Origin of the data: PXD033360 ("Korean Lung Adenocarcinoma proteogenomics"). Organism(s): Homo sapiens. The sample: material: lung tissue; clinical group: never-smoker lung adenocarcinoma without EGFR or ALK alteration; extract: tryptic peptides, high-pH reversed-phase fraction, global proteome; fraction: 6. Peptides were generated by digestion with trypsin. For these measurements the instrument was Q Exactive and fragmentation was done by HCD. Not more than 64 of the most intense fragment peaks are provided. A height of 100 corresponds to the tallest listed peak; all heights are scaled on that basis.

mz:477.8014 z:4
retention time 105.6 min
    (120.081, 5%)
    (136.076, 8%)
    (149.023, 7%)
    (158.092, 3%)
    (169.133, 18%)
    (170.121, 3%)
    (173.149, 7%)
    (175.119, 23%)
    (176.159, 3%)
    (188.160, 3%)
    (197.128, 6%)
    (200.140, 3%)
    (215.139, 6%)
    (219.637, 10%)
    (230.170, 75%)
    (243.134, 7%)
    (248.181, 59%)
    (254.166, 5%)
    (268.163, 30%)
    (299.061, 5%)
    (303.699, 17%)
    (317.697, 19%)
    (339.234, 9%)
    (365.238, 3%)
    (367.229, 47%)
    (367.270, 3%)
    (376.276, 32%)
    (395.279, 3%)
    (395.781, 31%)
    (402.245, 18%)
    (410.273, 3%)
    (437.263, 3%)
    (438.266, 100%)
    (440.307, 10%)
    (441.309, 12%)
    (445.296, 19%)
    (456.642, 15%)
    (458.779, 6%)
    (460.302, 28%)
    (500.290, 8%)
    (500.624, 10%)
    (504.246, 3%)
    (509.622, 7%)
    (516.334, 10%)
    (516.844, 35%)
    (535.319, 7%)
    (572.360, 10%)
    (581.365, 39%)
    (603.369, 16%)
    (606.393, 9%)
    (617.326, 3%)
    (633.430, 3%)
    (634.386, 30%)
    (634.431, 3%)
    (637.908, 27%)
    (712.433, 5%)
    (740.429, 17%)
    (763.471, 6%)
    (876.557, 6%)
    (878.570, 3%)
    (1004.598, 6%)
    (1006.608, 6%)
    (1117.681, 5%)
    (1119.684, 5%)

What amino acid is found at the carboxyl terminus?
Lysine [K].

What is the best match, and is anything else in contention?
(tmt)-HAPVLELEGK(tmt)K(tmt)
ID confidence: 0.99
Other candidates: none

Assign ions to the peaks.
ion	m/z
internal PV-CO	169.13
internal PV	197.13
internal LE-CO	215.14
b2++	219.64
tag ion	230.17
internal LE	243.13
b3++	268.16
b4++	317.70
a1+	339.23
b5-H2O++	365.24
b1+	367.23
y2++	367.27
y1+	376.28
y3++	395.78
a2+	410.27
b2+	438.27
y4++	460.30
y5++	516.84
b3+	535.32
y6-H2O++	572.36
y6++	581.37
a4+	606.39
b4+	634.39
y7++	637.91

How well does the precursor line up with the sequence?
The calculated m/z comes out at 477.8026, for an error of -2.5 ppm.

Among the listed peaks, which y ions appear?
y1, y2, y3, y4, y5, y6 and y7.